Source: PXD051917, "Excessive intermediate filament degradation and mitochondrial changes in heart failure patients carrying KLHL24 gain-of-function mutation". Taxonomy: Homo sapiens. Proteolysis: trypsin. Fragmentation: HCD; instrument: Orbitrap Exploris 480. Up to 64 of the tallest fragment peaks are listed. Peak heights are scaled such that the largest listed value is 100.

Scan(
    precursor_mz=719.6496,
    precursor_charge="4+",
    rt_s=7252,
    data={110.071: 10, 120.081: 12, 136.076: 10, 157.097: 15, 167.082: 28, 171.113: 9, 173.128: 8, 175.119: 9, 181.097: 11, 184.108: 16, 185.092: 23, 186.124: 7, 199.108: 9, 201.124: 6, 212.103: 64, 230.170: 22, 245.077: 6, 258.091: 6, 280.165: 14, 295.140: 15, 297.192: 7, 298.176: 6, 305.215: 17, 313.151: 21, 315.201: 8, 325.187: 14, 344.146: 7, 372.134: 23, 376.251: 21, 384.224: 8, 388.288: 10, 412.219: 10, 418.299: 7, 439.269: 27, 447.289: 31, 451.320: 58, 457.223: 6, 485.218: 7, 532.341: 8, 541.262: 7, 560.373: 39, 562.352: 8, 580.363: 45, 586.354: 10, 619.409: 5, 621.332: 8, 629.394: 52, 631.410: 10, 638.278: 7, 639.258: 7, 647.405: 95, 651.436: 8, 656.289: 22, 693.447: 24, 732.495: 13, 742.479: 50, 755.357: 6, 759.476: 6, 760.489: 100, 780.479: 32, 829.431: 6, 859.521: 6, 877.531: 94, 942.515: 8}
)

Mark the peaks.
y1 +K(+304.21) 451.320 | y2 +E 580.363 | y3 +L 693.447 | y4 +S 780.479 | y5 +P 877.531 | y5(2+) 439.269 | b1 +(+304.21)-A 376.251 | b2 +A 447.289 | b3 +L 560.373 | b4 +S 647.405 | b5 +L 760.489 | y2-H2O 562.352 | y5-H2O 859.521 | b4-H2O 629.394 | b5-H2O 742.479 | a4 619.409 | a5 732.495 | internal PS-CO 157.097 | internal PS-H2O 167.082 | internal PT-CO 171.113 | internal LS-CO 173.128 | internal PT-H2O 181.097 | internal PN-CO 184.108 | internal PS 185.092 | internal PT 199.108 | internal LS 201.124 | internal PN 212.103 | internal ED 245.077 | internal C(+57.02)P 258.091 | internal SLP-H2O 280.165 | internal PTN-H2O 295.140 | internal SLP 298.176 | internal PTN 313.151 | internal PNI 325.187 | internal VED 344.146 | internal C(+57.02)PN 372.134 | internal PTNV 412.219 | internal C(+57.02)PNI 485.218 | internal PTNVE 541.262 | internal PTNVED 656.289 | whole tag 305.215

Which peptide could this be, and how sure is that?
1. (+304.21)-AALSLPTNVEDVC(+57.02)PNIPSLEK(+304.21) 99%

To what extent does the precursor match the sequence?
Using the theoretical m/z of 719.6487, one obtains an error of +1.2 ppm.

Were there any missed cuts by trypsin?
No missed sites.

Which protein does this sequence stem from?
Ryanodine receptor 2 (RYR2, Q92736), residues 3193 to 3213.